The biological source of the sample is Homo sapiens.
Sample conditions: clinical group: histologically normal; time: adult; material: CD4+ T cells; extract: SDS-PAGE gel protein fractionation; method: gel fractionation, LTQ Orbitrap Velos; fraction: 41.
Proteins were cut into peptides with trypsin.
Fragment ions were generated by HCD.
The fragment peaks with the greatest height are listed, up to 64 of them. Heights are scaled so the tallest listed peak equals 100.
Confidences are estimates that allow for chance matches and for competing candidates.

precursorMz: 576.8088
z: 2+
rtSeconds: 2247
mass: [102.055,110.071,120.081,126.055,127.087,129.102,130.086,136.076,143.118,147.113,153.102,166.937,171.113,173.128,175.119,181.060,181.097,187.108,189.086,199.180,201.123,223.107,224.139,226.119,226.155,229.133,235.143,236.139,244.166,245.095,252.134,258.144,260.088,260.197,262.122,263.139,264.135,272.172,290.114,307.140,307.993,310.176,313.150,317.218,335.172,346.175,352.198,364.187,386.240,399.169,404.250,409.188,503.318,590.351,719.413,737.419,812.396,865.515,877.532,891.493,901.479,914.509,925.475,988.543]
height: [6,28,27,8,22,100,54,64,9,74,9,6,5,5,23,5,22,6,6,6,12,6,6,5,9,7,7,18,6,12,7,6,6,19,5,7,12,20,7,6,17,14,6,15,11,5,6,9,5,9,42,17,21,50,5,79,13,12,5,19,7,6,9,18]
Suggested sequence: [Carbamyl]-M[Oxidation]PKFSVSGLK 98%
Modified residues: carbamylation on the N-terminus and oxidation on M1; Theoretical neutral mass: 1151.6009 Da; Matched intensity: 49%; Bonds covered: 8 of 9; Order not fixed by the main ion series: M1-P2
Matched peaks:
immonium F: 120.081
y1-H2O: 129.102
y1-NH3: 130.086
y1: 147.113
int(SGL): 258.144
y2: 260.197
y3: 317.218
b3-CH4SO: 352.198
y4-H2O: 386.240
b3-NH3: 399.169
y4: 404.250
y5: 503.318
y6: 590.351
y7-H2O: 719.413
y7: 737.419
y8: 865.515